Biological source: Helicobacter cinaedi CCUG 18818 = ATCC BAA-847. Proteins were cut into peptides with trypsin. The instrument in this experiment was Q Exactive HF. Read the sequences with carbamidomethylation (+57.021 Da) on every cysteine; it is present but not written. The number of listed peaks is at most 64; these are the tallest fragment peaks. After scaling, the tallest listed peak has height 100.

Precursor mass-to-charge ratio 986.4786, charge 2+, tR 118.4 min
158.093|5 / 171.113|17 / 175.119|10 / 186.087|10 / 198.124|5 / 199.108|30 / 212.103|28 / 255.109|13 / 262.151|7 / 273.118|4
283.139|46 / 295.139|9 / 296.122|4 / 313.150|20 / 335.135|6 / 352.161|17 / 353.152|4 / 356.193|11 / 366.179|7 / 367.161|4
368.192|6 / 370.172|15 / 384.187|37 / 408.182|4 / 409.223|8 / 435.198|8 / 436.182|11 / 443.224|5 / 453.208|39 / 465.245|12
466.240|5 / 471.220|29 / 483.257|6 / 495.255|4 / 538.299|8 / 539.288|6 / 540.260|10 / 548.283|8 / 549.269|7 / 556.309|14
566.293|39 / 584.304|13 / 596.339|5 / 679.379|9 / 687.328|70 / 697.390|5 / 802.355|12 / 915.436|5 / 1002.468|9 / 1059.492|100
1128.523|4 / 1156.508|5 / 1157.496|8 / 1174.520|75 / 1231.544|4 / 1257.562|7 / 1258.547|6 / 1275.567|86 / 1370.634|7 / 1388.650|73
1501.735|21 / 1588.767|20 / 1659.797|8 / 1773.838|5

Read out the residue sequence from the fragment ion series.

The precursor at m/z 986.4786, charge 2+, has a neutral mass of 1970.943 Da.

y ions in order from the C-terminus, measured from water plus a proton (19.018):
y1 175.119: +156.101 = R
y2 262.151: +87.032 = S
y3 409.223: +147.072 = F
y4 540.260: +131.037 = M
y5 687.328: +147.068 = F
y6 802.355: +115.027 = D
y7 915.436: +113.081 = L/I
y8 1002.468: +87.032 = S
y9 1059.492: +57.024 = G
y10 1174.520: +115.028 = a gap consistent with D
y11 1275.567: +101.047 = T
y12 1388.650: +113.083 = L/I
y13 1501.735: +113.085 = L/I
y14 1588.767: +87.032 = S
y15 1659.797: +71.030 = A
y16 1773.838: +114.041 = N
Subtract the last y ion from the whole peptide (MH+): 198.11 = a gap that could be P + T

b series, reading in from the N-terminus, initial value a proton (1.007):
b2 199.108: +198.101 = a gap that could be P + T
b3 313.150: +114.042 = N
b4 384.187: +71.037 = A
b5 471.220: +87.033 = S
b6 584.304: +113.084 = L/I
b7 697.390: +113.086 = L/I

Sequence with mass gaps: [198.101]NASLLT[115.028]GSLDFMFSR. Leu and Ile weigh the same, so both are written L.

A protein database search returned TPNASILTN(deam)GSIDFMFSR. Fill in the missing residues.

TP weighs 198.100, for the gap of 198.101.
N(deam) weighs 115.027, for the gap of 115.028.
Calculated mass 1970.941 Da; observed 1970.943 Da.

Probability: 99%
Fragment ions:
- 175.119: y1
- 262.151: y2
- 409.223: y3
- 540.260: y4
- 687.328: y5
- 802.355: y6
- 915.436: y7
- 1002.468: y8
- 1059.492: y9
- 1174.520: y10
- 1275.567: y11
- 1388.650: y12
- 1501.735: y13
- 1588.767: y14
- 1659.797: y15
- 1773.838: y16
- 199.108: b2
- 313.150: b3
- 384.187: b4
- 471.220: b5
- 584.304: b6
- 697.390: b7
- 158.093: y1-NH3
- 1156.508: y10-H2O
- 1157.496: y10-NH3
- 1257.562: y11-H2O
- 1258.547: y11-NH3
- 1370.634: y12-H2O
- 295.139: b3-H2O
- 296.122: b3-NH3
- 366.179: b4-H2O
- 367.161: b4-NH3
- 453.208: b5-H2O
- 566.293: b6-H2O
- 679.379: b7-H2O
- 171.113: a2
- 356.193: a4
- 443.224: a5
- 556.309: a6
- 186.087: internal NA
- 212.103: internal PN
- 255.109: internal NAS-H2O
- 273.118: internal NAS
- 283.139: internal PNA
- 370.172: internal PNAS
- 483.257: internal PNASI
- 596.339: internal PNASIL